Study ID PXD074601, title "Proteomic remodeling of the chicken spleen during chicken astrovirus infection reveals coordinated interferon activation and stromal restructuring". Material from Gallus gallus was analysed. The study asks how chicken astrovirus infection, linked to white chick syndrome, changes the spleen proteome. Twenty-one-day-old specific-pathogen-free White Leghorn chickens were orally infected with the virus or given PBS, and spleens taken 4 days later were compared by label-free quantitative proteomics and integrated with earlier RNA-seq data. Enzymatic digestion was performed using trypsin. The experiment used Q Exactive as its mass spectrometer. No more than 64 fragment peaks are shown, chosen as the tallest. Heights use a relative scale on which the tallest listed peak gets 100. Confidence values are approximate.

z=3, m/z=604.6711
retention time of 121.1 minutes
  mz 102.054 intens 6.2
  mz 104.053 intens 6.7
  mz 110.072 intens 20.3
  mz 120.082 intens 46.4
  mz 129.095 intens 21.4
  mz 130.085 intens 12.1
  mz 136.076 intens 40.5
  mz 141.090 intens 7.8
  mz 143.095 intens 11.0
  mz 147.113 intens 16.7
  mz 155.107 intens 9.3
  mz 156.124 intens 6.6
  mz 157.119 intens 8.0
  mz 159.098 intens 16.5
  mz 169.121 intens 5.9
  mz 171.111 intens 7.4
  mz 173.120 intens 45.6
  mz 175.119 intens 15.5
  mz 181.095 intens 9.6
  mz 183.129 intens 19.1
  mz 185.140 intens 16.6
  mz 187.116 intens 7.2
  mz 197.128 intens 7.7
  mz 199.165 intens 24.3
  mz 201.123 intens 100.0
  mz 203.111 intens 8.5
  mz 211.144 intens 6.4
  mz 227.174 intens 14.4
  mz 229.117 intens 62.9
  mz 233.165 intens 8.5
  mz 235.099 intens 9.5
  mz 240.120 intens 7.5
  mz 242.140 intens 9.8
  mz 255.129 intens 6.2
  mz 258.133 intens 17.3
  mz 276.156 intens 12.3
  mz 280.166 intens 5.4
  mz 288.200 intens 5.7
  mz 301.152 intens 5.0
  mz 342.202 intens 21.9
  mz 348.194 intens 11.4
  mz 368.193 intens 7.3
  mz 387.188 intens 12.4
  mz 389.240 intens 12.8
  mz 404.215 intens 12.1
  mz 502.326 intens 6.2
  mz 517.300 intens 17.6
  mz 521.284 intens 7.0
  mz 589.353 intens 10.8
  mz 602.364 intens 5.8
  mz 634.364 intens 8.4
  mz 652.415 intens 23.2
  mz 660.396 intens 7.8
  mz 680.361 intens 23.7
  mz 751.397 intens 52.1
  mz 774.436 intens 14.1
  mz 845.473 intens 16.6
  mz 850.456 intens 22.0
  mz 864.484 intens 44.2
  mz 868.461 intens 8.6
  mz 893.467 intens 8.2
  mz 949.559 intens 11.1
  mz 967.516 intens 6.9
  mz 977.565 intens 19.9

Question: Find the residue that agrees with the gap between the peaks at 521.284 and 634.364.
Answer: The distance between the peaks is 113.080, which fits the residue mass of leucine or isoleucine (L/I), 113.084.

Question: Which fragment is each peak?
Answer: {"147.113": "y1", "276.156": "y2", "389.240": "y3", "502.326": "y4", "589.353": "y5", "660.396": "y6", "774.436": "y7", "845.473": "y8", "521.284": "b5", "634.364": "b6", "868.461": "b8", "130.085": "y1-NH3", "850.456": "b8-H2O", "348.194": "internal-LFS", "102.054": "Imm-E", "110.072": "Imm-H", "120.082": "Imm-F"}

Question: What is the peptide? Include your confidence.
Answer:
* VNIHGLFSVANASIIEK, almost certain
Further peaks fit a co-eluting peptide: DIILAYLQEK, charge 2, m/z 603.34; its peaks: b2 229.117, b3 342.202, y3 404.215, y4 517.300, y5 680.361, y6 751.397, y7 864.484, y8 977.565